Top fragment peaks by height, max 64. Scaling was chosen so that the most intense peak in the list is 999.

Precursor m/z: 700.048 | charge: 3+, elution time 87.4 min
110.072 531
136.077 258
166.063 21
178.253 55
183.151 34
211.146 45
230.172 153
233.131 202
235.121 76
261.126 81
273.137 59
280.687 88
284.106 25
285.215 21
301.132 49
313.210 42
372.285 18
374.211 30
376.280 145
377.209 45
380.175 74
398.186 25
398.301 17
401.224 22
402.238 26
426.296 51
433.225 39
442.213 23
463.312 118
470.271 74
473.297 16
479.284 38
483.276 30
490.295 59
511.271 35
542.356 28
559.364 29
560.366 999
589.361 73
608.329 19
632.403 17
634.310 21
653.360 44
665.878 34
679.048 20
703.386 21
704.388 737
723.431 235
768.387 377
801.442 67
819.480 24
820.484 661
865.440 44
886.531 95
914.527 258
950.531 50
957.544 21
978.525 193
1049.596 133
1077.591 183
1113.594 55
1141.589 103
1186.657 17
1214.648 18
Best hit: [+229.1629]-M[+15.9949]LYDPLYHPYPSK[+229.1629]
Confidence: firm
PTMs: a TMT 6/10/11-plex tag on the N-terminus, oxidation on M1 and a TMT 6/10/11-plex tag on K13
Formula: C94[13C]8H150N18[15N]2O25S
Calculated monoisotopic mass: 2097.1011 Da
Explained intensity: 88%
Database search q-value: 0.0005
Taxon: Desulfitobacterium hafniense
Observed mass: 2097.122 Da
Residues whose order the peaks leave open: none
Interpreted peaks: 110.072 -> imm(H) | 136.077 -> imm(Y) | 183.151 -> PL-CO internal | 211.146 -> PL internal | 230.172 -> cleaved tag | 233.131 -> PY-CO internal | 235.121 -> HP internal | 261.126 -> PY internal | 273.137 -> YH-CO internal | 280.687 -> y(3)(2+) | 301.132 -> YH internal | 374.211 -> PLY internal | 376.280 -> y(1) | 377.209 -> b(1) | 398.186 -> YHP internal | 426.296 -> b(2)-CH4SO | 463.312 -> y(2) | 470.271 -> y(6)-H2O(2+) | 490.295 -> b(2) | 511.271 -> PLYH internal | 542.356 -> y(3)-H2O | 560.366 -> y(3) | 589.361 -> b(3)-CH4SO | 608.329 -> PLYHP internal | 653.360 -> b(3) | 665.878 -> y(9)(2+) | 704.388 -> b(4)-CH4SO | 723.431 -> y(4) | 768.387 -> b(4) | 801.442 -> b(5)-CH4SO | 820.484 -> y(5) | 865.440 -> b(5) | 914.527 -> b(6)-CH4SO | 950.531 -> a(6) | 957.544 -> y(6) | 978.525 -> b(6) | 1077.591 -> b(7)-CH4SO | 1113.594 -> a(7) | 1141.589 -> b(7) | 1214.648 -> b(8)-CH4SO

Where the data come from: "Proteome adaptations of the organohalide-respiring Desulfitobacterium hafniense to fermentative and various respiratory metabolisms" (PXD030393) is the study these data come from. Sample organism: Desulfitobacterium hafniense DCB-2. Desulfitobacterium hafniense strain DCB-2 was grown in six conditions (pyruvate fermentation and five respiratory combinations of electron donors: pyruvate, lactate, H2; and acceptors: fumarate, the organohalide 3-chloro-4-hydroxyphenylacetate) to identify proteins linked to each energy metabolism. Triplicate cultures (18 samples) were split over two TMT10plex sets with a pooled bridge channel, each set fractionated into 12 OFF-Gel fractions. Recorded for this sample: strain: DCB-2; material: cells; extract: OFF-Gel peptide fraction; fraction: 09. Cleaved with trypsin. Spectra were acquired by HCD fragmentation; the instrument was Orbitrap Fusion Lumos.